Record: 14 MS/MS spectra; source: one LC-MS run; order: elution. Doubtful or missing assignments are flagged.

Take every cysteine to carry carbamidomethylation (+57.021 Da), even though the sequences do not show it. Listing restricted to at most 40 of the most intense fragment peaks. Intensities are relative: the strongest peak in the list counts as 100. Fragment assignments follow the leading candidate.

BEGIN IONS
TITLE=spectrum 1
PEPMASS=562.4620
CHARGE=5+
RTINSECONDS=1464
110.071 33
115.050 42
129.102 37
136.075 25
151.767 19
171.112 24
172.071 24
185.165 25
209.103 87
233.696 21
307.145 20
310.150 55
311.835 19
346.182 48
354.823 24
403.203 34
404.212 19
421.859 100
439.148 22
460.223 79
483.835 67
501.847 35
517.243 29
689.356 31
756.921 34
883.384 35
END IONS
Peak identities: 110.07 (Imm-H), 136.08 (Imm-Y), 172.07 (internal GGG), 209.10 (b2), 310.15 (b3), 346.18 (y4), 403.20 (y5), 460.22 (y6), 517.24 (y7)
Peptide matches: {"AHTPTPGIYM[+15.9949]GRPTHSGGGGGGGGGGGGGGGGR isolated at M+1": "55%"}
Observed mass: 2807.274 Da (M+1 peak)

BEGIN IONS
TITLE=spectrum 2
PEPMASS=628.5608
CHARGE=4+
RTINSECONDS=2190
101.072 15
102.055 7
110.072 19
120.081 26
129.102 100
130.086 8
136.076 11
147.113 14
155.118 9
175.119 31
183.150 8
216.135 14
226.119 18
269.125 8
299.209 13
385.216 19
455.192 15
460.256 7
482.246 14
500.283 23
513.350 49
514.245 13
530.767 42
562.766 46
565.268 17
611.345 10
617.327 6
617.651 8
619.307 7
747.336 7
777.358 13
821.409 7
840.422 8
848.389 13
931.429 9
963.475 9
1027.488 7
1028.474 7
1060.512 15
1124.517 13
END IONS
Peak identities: 101.07 (Imm-Q), 110.07 (Imm-H), 120.08 (Imm-F), 175.12 (y1), 299.21 (b3), 455.19 (internal PQND), 514.25 (y8(2+)), 530.77 (y9-CH4SO(2+)), 562.77 (y9(2+)), 619.31 (y10(2+)), 840.42 (b8), 963.48 (y8-CH4SO), 1027.49 (y8), 1124.52 (y9)
Peptide matches: {"KVAPQNDSFGTQLPPM[+15.9949]HQQQSR isolated at M+1": "90%"}
Source protein: Far upstream element-binding protein 1 (FUBP1, Q96AE4) | Position in protein: 77-98 | Observed mass: 2510.214 Da (M+1 peak) | Residues whose order the peaks leave open: K1-A3, P4-S8, F9-Q12, P15-S21

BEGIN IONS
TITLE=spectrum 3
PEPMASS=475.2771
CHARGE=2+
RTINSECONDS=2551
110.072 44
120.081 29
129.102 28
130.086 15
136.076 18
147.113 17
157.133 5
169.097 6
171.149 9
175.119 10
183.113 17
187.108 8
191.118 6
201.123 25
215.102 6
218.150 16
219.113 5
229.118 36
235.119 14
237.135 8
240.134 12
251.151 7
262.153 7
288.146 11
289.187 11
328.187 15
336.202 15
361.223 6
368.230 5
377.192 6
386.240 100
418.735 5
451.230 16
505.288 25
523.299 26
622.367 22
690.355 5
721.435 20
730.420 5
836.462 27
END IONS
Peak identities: 110.07 (Imm-H), 129.10 (y1-H2O), 130.09 (y1-NH3), 147.11 (y1), 169.10 (internal PA), 187.11 (internal DV-CO), 201.12 (a2), 215.10 (internal DV), 218.15 (y2), 229.12 (b2), 235.12 (internal HP), 237.14 (internal VH), 240.13 (internal PAA), 262.15 (y5(2+)), 289.19 (y3), 328.19 (b3), 336.20 (internal VVH), 361.22 (y7(2+)), 368.23 (y4-H2O), 377.19 (internal HPAA), 386.24 (y4), 418.74 (y8(2+)), 451.23 (internal DVVH), 523.30 (y5), 622.37 (y6), 721.44 (y7), 836.46 (y8)
Peptide matches: {"LDVVHPAAK": "99%"}
Source protein: T-complex protein 1 subunit eta (CCT7, Q99832) | Position in protein: 69-77 | Observed mass: 948.540 Da | Cleavage: one end was not made by the enzyme | Residues whose order the peaks leave open: none

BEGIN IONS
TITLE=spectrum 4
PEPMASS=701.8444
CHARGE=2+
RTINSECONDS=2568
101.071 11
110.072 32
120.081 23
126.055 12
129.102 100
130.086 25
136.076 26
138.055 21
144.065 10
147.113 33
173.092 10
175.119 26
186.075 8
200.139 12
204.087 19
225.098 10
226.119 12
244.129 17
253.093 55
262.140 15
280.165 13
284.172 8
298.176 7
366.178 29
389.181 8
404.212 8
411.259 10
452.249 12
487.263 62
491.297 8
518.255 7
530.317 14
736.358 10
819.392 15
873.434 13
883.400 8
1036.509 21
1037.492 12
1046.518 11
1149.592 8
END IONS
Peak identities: 120.08 (Imm-F), 129.10 (y1-H2O), 130.09 (y1-NH3), 136.08 (Imm-Y), 147.11 (y1), 244.13 (y2-H2O), 262.14 (y2), 389.18 (b3-NH3), 404.21 (y4), 518.26 (y5), 736.36 (y7), 819.39 (y8-CH4SO), 883.40 (y8), 1046.52 (y10-CH4SO)
Peptide matches: {"KYNIM[+15.9949]AFNAADK isolated at M+1": "95%"}
Source protein: General transcription factor IIF subunit 1 (GTF2F1, P35269) | Position in protein: 25-36 | Observed mass: 1401.674 Da (M+1 peak) | Residues whose order the peaks leave open: K1-I4, A6-F7

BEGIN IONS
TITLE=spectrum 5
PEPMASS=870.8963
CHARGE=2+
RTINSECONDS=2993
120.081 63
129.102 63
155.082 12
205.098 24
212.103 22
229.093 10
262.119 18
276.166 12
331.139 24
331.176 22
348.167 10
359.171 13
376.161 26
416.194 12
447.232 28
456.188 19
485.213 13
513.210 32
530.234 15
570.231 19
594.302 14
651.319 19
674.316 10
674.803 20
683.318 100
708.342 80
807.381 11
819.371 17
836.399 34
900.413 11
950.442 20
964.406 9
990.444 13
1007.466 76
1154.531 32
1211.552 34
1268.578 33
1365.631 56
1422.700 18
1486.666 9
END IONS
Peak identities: 120.08 (Imm-F), 155.08 (internal PG), 205.10 (b2), 212.10 (internal NP), 229.09 (internal GGN), 262.12 (b3), 276.17 (y2), 348.17 (a4), 359.17 (internal PGGF), 376.16 (b4), 416.19 (internal PGGFG), 447.23 (y4), 456.19 (b5-NH3), 513.21 (b6-NH3), 530.23 (b6), 570.23 (b7-NH3), 594.30 (y5), 651.32 (y6), 674.32 (y14-H2O(2+)), 674.80 (y14-NH3(2+)), 683.32 (y14(2+)), 708.34 (y7), 819.37 (y8-NH3), 836.40 (y8), 950.44 (y9), 990.44 (y10-NH3), 1007.47 (y10), 1154.53 (y11), 1211.55 (y12), 1268.58 (y13), 1365.63 (y14)
Peptide matches: {"FGGNPGGFGNQGGFGNSR[+14.0157]": "85%"}
Source protein: TAR DNA-binding protein 43 (TARDBP, Q13148) | Position in protein: 276-293 | Observed mass: 1739.778 Da | Residues whose order the peaks leave open: F1-G2, G15-N16, S17-R18

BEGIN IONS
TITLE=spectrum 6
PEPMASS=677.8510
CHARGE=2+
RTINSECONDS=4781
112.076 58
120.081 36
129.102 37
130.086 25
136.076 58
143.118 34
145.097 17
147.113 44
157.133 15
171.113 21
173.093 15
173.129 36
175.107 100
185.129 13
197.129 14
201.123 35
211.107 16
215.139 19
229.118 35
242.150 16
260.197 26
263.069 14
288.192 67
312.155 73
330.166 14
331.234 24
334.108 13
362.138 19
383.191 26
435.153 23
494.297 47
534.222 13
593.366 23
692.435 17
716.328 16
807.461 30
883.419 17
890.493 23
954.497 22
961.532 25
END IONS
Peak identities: 129.10 (y1-H2O), 130.09 (y1-NH3), 136.08 (Imm-Y), 145.10 (internal TA-CO), 147.11 (y1), 157.13 (internal AL-CO), 173.09 (internal TA), 185.13 (internal AL), 201.12 (a2), 211.11 (b2-H2O), 229.12 (b2), 260.20 (y2), 263.07 (internal M[+15.9949]D), 312.16 (b3-H2O), 330.17 (b3), 331.23 (y3), 334.11 (internal AM[+15.9949]D), 362.14 (internal M[+15.9949]DV), 383.19 (b4-H2O), 435.15 (internal TAM[+15.9949]D), 494.30 (y4), 593.37 (y5), 692.44 (y6), 807.46 (y7), 890.49 (y8-CH4SO), 954.50 (y8), 961.53 (y9-CH4SO)
Peptide matches: {"[+27.9949]-TVTAM[+15.9949]DVVYALK": "90%"}
Source protein: Histone H4 (H4C1, P62805) | Position in protein: 81-92 | Observed mass: 1353.687 Da | Residues whose order the peaks leave open: T1-V2

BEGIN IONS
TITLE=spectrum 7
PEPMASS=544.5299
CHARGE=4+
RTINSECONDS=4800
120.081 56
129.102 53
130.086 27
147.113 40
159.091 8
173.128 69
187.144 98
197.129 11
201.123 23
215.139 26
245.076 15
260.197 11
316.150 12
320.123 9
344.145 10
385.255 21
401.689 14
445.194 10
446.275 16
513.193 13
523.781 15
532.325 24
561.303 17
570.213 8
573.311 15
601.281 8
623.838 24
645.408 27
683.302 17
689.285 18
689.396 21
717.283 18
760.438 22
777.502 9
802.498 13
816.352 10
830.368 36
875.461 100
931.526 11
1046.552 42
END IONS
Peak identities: 120.08 (Imm-F), 129.10 (y1-H2O), 130.09 (y1-NH3), 147.11 (y1), 159.09 (Imm-W), 201.12 (a2), 260.20 (y2), 316.15 (internal TVD), 320.12 (internal DGF), 344.15 (internal VDE), 445.19 (internal TVDE), 446.28 (y3), 523.78 (y8(2+)), 561.30 (y4), 573.31 (y9(2+)), 623.84 (y10(2+)), 683.30 (b7), 689.40 (y5), 830.37 (b8), 931.53 (y7), 1046.55 (y8)
Peptide matches: {"IDGD[-18.0106]KDGFVTVDELKDWIK": "30%", "ID[-18.0106]GDKDGFVTVDELKDWIK": "30%", "IDGDKD[-18.0106]GFVTVDELKDWIK": "30%"}
The site of the modification is ambiguous.
Source protein: Calumenin (CALU, O43852) | Position in protein: 80-98 | Observed mass: 2174.090 Da

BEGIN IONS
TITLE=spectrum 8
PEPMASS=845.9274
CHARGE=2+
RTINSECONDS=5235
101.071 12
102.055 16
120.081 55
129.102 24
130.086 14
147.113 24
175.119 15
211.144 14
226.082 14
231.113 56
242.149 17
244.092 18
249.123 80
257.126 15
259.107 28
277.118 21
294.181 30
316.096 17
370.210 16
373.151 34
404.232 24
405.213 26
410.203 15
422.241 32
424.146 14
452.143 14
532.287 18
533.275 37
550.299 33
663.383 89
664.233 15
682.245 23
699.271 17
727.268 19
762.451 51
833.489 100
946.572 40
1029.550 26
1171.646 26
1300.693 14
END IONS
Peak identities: 101.07 (Imm-Q), 102.06 (a1), 120.08 (Imm-F), 129.10 (y1-H2O), 130.09 (y1-NH3), 147.11 (y1), 226.08 (internal D[-18.0106]GA), 242.15 (internal LQ), 244.09 (internal NE), 249.12 (a2), 257.13 (internal QQ), 259.11 (b2-H2O), 277.12 (b2), 294.18 (y2), 370.21 (internal LQQ), 373.15 (b3-H2O), 404.23 (y3-H2O), 405.21 (y3-NH3), 422.24 (y3), 532.29 (y4-H2O), 533.28 (y4-NH3), 550.30 (y4), 663.38 (y5), 727.27 (b7-H2O), 762.45 (y6), 833.49 (y7), 946.57 (y8), 1171.65 (y11), 1300.69 (y12)
Peptide matches: {"EFNED[-18.0106]GALAVLQQFK": "85%"}
Source protein: Heterogeneous nuclear ribonucleoprotein Q (SYNCRIP, O60506) | Position in protein: 67-81 | Observed mass: 1689.840 Da | Residues whose order the peaks leave open: E1-F2, D5-A7

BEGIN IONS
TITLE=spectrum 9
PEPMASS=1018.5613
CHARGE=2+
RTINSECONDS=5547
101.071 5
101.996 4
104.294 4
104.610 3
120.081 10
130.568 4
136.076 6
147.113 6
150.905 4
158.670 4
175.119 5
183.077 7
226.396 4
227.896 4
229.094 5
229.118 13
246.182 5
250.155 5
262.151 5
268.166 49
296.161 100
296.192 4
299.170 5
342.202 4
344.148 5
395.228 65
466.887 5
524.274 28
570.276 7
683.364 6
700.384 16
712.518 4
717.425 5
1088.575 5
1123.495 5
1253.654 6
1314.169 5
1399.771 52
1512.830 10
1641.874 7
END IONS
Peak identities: 147.11 (y1), 183.08 (b2), 229.12 (internal VE), 246.18 (y2), 268.17 (a3), 296.16 (b3), 342.20 (internal IVE), 344.15 (internal VDE), 395.23 (b4), 524.27 (b5), 570.28 (internal PTLEE), 683.36 (internal PTLEEL), 700.38 (y12(2+)), 717.43 (y6), 1088.58 (y9), 1399.77 (y12), 1512.83 (y13), 1641.87 (y14)
Peptide matches: {"[+27.9949]-PGIVELPTLEELKVDEVK": "90%"}
Source protein: NADH dehydrogenase [ubiquinone] 1 alpha subcomplex subunit 8 (NDUFA8, P51970) | Position in protein: 2-19 | Observed mass: 2035.108 Da | Residues whose order the peaks leave open: P1-G2, P7-L9, E10-L12, K13-E16

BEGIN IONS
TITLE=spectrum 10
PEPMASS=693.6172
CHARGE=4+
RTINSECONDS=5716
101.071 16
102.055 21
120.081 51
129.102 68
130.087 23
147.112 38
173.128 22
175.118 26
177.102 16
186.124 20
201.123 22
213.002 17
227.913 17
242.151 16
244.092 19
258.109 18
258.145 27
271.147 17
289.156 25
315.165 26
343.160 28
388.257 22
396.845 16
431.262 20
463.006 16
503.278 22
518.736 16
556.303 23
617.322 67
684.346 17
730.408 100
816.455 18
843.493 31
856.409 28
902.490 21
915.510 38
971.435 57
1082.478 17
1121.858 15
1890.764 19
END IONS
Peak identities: 101.07 (Imm-Q), 102.06 (Imm-E), 129.10 (y1-H2O), 130.09 (y1-NH3), 147.11 (y1), 186.12 (b2), 258.15 (y2-NH3), 315.17 (internal SLN), 343.16 (internal IND), 388.26 (y3), 503.28 (y4), 556.30 (b5), 617.32 (y5), 730.41 (y6), 843.49 (y7)
Peptide matches: {"GKQEIENLKEEVESLNSLINDLQK isolated at M+1": "85%"}
Source protein: Coiled-coil domain-containing protein 186 (CCDC186, Q7Z3E2) | Position in protein: 553-576 | Observed mass: 2770.440 Da (M+1 peak) | Residues whose order the peaks leave open: G1-K2, Q3-I5, E6-S17, L22-Q23

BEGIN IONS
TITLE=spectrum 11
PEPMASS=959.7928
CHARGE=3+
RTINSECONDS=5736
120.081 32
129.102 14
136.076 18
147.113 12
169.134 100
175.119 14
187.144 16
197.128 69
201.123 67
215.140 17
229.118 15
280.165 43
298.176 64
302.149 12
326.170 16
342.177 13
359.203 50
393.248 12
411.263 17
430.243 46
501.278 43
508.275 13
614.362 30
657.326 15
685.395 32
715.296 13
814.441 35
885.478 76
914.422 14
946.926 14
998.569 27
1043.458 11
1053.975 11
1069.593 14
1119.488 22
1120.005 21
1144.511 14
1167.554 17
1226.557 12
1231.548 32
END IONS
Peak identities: 120.08 (Imm-F), 129.10 (y1-H2O), 136.08 (Imm-Y), 147.11 (y1), 201.12 (a2), 229.12 (b2), 298.18 (a3), 326.17 (b3), 508.28 (b5-H2O), 657.33 (internal PVTIMD), 715.30 (y5), 914.42 (y7), 946.93 (y16(2+)), 1043.46 (y8), 1053.98 (y18(2+)), 1119.49 (y19(2+)), 1144.51 (y9), 1167.55 (y10-CH4SO), 1226.56 (y21(2+)), 1231.55 (y10)
Peptide matches: {"DIPVTIMDVFDQSALSTEAKEEM[+15.9949]YK isolated at M+1": "99%"}
Source protein: Maspardin (SPG21, Q9NZD8) | Position in protein: 216-240 | Observed mass: 2876.357 Da (M+1 peak) | Residues whose order the peaks leave open: D1-I2, T5-I6, D8-V9, F10-L15, A19-K20, E21-Y24

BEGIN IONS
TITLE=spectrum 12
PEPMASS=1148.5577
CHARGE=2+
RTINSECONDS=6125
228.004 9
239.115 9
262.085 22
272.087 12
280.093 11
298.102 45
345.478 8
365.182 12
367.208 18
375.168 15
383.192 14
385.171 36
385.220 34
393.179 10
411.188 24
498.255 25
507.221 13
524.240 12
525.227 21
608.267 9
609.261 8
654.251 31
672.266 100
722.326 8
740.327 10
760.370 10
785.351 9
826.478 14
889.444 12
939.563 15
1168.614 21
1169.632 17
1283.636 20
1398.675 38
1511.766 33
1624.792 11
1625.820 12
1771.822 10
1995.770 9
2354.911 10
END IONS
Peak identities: 239.12 (internal HT), 262.09 (internal NM[+15.9949]), 280.09 (b3-H2O), 298.10 (b3), 367.21 (y3-H2O), 375.17 (internal LNM[+15.9949]), 383.19 (a4), 385.22 (y3), 393.18 (b4-H2O), 411.19 (b4), 507.22 (b5-H2O), 525.23 (b5), 608.27 (b6-CH4SO), 654.25 (b6-H2O), 672.27 (b6), 785.35 (b7), 826.48 (y7), 939.56 (y8), 1168.61 (y11), 1283.64 (y12), 1398.68 (y13), 1511.77 (y14)
Peptide matches: {"[+27.9949]-DGPLNM[+15.9949]ILDDGGDLTNLIHTK": "90%"}
Source protein: Adenosylhomocysteinase (AHCY, P23526) | Position in protein: 122-142 | Observed mass: 2295.101 Da | Residues whose order the peaks leave open: D1-P3, G11-D13, T15-I18, H19-K21

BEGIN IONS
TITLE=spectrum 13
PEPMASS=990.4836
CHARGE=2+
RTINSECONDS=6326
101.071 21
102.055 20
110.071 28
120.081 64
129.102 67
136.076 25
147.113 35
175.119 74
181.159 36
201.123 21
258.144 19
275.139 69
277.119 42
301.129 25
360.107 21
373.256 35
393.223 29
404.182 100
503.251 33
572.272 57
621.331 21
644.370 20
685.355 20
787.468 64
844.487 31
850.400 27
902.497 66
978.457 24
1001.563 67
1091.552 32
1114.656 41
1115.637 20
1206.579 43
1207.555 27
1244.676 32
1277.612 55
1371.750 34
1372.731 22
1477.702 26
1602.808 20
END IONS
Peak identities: 101.07 (Imm-Q), 102.06 (Imm-E), 120.08 (Imm-F), 175.12 (y1), 201.12 (internal SL), 275.14 (b2), 277.12 (internal FE), 393.22 (y3), 404.18 (b3), 503.25 (b4), 572.27 (b5-H2O), 621.33 (y5), 685.36 (b6-H2O), 850.40 (y7), 978.46 (y8), 1091.55 (y9), 1206.58 (y10), 1277.61 (y11), 1477.70 (y13)
Peptide matches: {"[+27.9949]-VFEVSLADLQNDEVAFR": "85%"}
Source protein: Small ribosomal subunit protein eS1 (RPS3A, P61247) | Position in protein: 66-82 | Observed mass: 1978.953 Da | Residues whose order the peaks leave open: V1-F2, S5-L6, N11-D12, E13-V14, A15-F16

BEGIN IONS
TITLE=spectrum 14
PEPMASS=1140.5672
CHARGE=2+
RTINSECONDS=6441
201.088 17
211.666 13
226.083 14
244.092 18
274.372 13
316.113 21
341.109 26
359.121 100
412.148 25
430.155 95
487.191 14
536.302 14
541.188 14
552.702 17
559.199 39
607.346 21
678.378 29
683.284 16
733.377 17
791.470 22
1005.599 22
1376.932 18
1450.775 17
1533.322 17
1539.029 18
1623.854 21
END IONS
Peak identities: 201.09 (internal AE), 226.08 (b2-H2O), 244.09 (b2), 316.11 (internal DAE), 341.11 (b3-H2O), 359.12 (b3), 412.15 (b4-H2O), 430.16 (b4), 536.30 (y4), 541.19 (b5-H2O), 559.20 (b5), 607.35 (y5), 678.38 (y6), 791.47 (y7), 1005.60 (y9)
Peptide matches: {"[+27.9949]-SQDAEVGDGTTSVTLLAAEFLK": "40%"}
Observed mass: 2279.120 Da

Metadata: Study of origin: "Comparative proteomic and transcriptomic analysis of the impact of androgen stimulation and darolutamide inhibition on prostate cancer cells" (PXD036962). The specimen is from Homo sapiens. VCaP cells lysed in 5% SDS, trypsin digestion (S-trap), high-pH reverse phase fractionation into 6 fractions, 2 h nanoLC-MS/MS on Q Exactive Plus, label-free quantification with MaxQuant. Sample details: strain: VCaP; material: prostate cancer cell line. The digesting enzyme was trypsin. Spectra were acquired by HCD fragmentation; the instrument was Q Exactive Plus.